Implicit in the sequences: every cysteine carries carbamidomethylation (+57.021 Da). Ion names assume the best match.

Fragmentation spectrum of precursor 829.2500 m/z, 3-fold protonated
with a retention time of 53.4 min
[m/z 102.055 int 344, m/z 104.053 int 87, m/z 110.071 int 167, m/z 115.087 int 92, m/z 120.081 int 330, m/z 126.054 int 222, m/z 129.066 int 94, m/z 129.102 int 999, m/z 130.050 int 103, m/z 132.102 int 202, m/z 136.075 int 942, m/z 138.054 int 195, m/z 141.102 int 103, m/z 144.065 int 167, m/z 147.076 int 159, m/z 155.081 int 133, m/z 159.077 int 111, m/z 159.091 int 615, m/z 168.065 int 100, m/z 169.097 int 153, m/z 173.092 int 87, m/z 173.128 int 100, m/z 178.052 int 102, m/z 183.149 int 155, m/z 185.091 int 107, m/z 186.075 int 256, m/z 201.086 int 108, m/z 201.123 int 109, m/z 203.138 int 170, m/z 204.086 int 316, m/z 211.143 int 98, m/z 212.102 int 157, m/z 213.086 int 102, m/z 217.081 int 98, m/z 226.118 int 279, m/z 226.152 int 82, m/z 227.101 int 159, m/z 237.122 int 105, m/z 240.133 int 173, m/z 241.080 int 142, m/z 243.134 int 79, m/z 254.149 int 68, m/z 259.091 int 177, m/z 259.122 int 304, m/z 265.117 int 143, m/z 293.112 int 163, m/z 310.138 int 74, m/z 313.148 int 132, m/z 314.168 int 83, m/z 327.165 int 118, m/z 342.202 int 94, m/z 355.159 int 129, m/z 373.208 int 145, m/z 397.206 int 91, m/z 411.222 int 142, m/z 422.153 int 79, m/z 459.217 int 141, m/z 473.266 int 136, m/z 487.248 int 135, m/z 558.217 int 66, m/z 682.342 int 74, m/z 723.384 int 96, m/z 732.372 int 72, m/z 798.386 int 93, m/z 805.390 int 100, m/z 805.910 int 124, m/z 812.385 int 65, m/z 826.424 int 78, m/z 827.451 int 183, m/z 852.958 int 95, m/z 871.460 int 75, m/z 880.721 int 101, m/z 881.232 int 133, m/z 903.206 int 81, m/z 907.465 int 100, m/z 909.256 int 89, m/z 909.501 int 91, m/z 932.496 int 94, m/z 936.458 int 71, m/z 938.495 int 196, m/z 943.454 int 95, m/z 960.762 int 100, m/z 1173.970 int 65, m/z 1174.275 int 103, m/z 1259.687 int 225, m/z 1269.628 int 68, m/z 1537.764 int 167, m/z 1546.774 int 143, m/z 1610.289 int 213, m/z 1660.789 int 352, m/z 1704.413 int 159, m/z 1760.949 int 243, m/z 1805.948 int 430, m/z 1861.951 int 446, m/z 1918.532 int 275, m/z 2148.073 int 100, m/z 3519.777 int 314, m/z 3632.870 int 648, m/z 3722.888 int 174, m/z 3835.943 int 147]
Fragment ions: y1 at 132.10, b2++ at 129.10, immonium E at 102.06
Likeliest peptide: KKKKPLKLGPIKKKELKRLVL
Certainty: 0.60
Alternatives: something else, probability 0.40
Precursor neutral mass: 2484.728 Da

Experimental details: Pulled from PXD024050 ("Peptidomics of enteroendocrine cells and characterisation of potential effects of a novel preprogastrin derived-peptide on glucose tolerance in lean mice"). Sample organism: Mus musculus. The peptides under study were measured in the absence of a protease digestion step. Instrument: Q Exactive.